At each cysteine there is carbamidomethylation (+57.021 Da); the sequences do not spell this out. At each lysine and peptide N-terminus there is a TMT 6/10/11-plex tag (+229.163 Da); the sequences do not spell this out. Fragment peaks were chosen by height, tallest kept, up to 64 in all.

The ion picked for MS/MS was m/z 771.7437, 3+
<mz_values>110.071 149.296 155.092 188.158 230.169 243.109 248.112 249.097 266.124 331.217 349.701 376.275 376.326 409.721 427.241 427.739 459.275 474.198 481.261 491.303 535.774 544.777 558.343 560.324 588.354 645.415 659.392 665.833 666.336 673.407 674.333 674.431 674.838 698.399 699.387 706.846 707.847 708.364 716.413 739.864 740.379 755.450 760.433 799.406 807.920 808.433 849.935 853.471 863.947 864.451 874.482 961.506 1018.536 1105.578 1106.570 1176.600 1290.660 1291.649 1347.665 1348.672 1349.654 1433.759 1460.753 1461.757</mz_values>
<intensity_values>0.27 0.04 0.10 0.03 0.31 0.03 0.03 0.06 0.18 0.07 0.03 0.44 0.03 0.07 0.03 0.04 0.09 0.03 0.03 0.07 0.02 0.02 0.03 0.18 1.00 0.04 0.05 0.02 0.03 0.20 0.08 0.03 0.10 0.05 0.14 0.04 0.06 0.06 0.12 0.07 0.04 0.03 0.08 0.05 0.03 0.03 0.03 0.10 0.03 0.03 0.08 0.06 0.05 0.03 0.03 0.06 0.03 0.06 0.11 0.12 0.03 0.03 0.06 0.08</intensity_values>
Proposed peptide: TQTISNSGSANGIHQPDK (near certain, 99%)
Theoretical neutral mass: 2312.2126 Da
Intensity explained: 73%
Bond coverage: 15 of 17
Precursor neutral mass: 2312.209 Da
Stretches of unproven order: S9-A10, N11-G12
Peak labels: 110.071 -> Imm-H, 230.169 -> tag ion, 243.109 -> int(ANG), 266.124 -> int(HQ), 331.217 -> b1, 349.701 -> y4-18(2+), 376.275 -> y1, 427.241 -> y5(2+), 459.275 -> b2, 491.303 -> y2, 560.324 -> b3, 588.354 -> y3, 645.415 -> a4, 673.407 -> b4, 698.399 -> y4-18, 699.387 -> y4-17, 716.413 -> y4, 760.433 -> b5, 799.406 -> b14(2+), 853.471 -> y5, 874.482 -> b6, 961.506 -> b7, 1018.536 -> b8, 1176.600 -> b10, 1347.665 -> b12, 1348.672 -> b12+i, 1460.753 -> b13, 1461.757 -> b13+i

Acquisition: Species in the dataset: Homo sapiens and Mus musculus. Sample details: method: TMT isobaric labelling, high pH reversed-phase fractionation, nanoLC-MS/MS DDA; fraction: fraction 10. Proteins were proteolysed with trypsin. How were the ions fragmented? By HCD.